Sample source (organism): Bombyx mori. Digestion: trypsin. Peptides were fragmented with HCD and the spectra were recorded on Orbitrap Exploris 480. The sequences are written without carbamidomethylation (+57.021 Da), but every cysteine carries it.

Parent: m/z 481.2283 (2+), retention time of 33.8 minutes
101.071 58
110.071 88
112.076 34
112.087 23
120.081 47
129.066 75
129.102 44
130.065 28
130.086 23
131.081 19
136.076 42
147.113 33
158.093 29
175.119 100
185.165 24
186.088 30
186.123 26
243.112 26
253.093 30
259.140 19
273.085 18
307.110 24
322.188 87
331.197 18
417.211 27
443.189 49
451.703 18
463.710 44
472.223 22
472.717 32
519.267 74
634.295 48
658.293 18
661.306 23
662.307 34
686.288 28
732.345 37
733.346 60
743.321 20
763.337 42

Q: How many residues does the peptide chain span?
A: It contains 7 residues.

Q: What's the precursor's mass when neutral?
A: 960.442 Da, from (m/z − 1.00728) × 2.

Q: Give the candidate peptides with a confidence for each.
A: [Acetyl]-REDGWTR (90%)

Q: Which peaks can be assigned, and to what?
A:
175.119	y1+
519.267	y4+
634.295	y5+
763.337	y6+
443.189	b3+
686.288	b5+
158.093	y1-NH3+
259.140	y2-NH3+
658.293	a5+
472.223	precursor-H2O++
472.717	precursor-NH3++
112.087	Imm-R-NH3